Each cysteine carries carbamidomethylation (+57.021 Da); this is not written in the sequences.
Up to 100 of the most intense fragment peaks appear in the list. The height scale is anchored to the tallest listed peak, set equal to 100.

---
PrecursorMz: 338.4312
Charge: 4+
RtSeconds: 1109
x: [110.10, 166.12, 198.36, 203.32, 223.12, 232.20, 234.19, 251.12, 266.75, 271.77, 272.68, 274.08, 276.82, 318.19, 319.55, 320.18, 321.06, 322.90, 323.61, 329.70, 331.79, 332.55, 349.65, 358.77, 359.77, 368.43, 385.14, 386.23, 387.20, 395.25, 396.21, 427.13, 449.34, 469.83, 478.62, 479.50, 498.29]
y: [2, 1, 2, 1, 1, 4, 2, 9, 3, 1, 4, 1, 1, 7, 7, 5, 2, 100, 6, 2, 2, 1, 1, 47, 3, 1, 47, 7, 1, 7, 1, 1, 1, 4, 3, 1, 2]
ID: IRDIHPSHYGR
Confidence in the match: almost certain
Other possibilities: -
Modifications: none | Formula: C59H91N21O16 | Calculated mass: 1349.6953 Da | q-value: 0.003 | Observed mass: 1349.696 Da
Fragment matches: 232.20 -> y2, 395.25 -> y3, 266.75 -> y4++, 358.77 -> y6++, 322.90 -> y8+++, 385.14 -> b3, 318.19 -> b5++, 110.10 -> imm. H, 386.23 -> b3 isotope, 396.21 -> y3 isotope

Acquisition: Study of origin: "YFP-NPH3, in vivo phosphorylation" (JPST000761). The biological source of the sample is Arabidopsis thaliana. YFP-NPH3 immunoprecipitated from transgenic Arabidopsis with GFP-Trap-A agarose beads; phosphopeptides identified by LC-MS/MS on an LTQ Orbitrap. The sample: genotype: transgenic YFP-NPH3; extract: GFP-Trap immunoprecipitate. Digested with trypsin. The peptide ions were fragmented by CID; the mass spectrometer was LTQ Orbitrap. Expect fragment mass errors of up to 0.5 m/z.